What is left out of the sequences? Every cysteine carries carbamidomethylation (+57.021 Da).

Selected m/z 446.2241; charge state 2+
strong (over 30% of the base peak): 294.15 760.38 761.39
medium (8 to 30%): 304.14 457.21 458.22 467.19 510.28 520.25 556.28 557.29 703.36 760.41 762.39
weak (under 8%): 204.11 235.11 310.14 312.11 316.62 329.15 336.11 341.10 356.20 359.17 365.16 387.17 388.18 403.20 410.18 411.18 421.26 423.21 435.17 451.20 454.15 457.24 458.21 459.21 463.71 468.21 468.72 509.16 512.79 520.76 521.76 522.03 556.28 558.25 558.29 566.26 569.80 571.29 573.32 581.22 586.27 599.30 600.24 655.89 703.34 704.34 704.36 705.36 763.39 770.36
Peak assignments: y(2) at 294.15, y(3) at 457.21, y(4) at 556.28, y(5) at 703.36, y(6) at 760.38, b(3) at 336.11, b(4) at 435.17, y(5)+i at 704.34
Best candidate: MGFVYFK (0.90)
Monoisotopic mass: 890.4360 Da | Error: -2.7 ppm | Explained intensity: 36% | Measured neutral mass: 890.434 Da

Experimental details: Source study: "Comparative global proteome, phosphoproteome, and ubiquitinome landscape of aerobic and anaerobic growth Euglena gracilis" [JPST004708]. organism=Euglena gracilis. Experimental condition: strain: NIES-48; material: cells; treatment: aerobic; medium: nitrogen-free modified Cramer-Myers medium pH 3.5; extract: K-epsilon-GG ubiquitin remnant peptide enrichment; method: timsTOF HT, 60 min gradient, DDA. The proteins were cleaved with trypsin. Fragment masses are of low resolution, good to about 0.5 m/z.